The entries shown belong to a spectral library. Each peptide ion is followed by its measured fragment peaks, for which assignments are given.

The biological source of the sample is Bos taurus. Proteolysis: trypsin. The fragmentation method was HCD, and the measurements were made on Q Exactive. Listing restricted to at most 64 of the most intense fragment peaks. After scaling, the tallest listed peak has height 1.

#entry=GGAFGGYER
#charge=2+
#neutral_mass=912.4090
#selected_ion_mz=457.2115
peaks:
(141.066,0.13)
(147.113,0.16)
(169.061,0.09)
(171.077,0.06)
(171.113,0.04)
(175.119,0.34) [y(1)]
(181.097,0.05)
(184.170,0.10)
(186.087,0.21) [b(3)]
(191.118,0.08)
(197.128,0.05)
(199.108,0.05)
(199.180,0.13)
(213.033,0.04)
(215.138,0.05)
(216.206,0.20)
(216.233,0.11)
(241.082,0.07)
(244.167,0.04)
(260.196,0.12)
(274.187,0.43)
(275.125,0.10)
(288.203,0.28)
(294.181,0.07)
(297.119,0.19)
(303.970,0.04)
(304.004,0.06)
(304.162,0.06) [y(2)]
(305.162,0.08)
(312.191,0.04)
(356.212,0.06)
(357.238,0.28)
(361.243,0.05)
(364.673,0.06) [y(6)²⁺]
(371.230,0.08)
(389.216,0.08)
(393.152,0.05)
(401.287,0.19)
(408.205,0.12)
(432.251,0.04)
(434.167,0.04)
(439.238,0.07)
(440.287,0.10)
(452.189,0.04)
(460.252,0.06)
(462.173,0.09)
(472.324,0.24)
(475.288,0.13)
(480.182,0.18)
(497.205,0.04)
(524.246,0.20) [y(4)]
(547.297,0.11)
(581.267,1.00) [y(5)]
(583.364,0.04)
(588.372,0.05)
(590.298,0.05)
(601.368,0.25)
(613.370,0.04)
(644.305,0.05)
(662.314,0.22)
(690.326,0.05)
(728.335,0.33) [y(6)]
(729.327,0.13)
(815.408,0.08)
How sure: secure